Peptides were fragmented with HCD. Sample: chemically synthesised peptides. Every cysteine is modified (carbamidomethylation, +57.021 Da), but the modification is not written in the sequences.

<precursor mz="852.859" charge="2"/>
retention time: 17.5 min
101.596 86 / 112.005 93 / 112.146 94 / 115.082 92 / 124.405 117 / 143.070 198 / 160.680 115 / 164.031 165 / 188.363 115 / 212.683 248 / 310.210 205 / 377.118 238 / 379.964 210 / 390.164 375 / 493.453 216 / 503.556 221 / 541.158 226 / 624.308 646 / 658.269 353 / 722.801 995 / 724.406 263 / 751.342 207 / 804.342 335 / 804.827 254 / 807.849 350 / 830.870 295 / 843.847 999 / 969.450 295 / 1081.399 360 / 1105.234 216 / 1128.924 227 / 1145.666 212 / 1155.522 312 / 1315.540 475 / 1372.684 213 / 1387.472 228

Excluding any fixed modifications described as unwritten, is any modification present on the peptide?
No, nothing to report.

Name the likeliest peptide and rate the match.
PYECGECGKSFSQR, confident, 99%

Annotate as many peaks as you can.
b3 390.164
y5 624.308
b11++ 658.269
y12++ 722.801
y13++ 804.342
parent-H2O++ 843.847
y8 969.450
b9 1081.399
y10 1155.522
y11 1315.540

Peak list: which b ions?
b3, b9 and b11.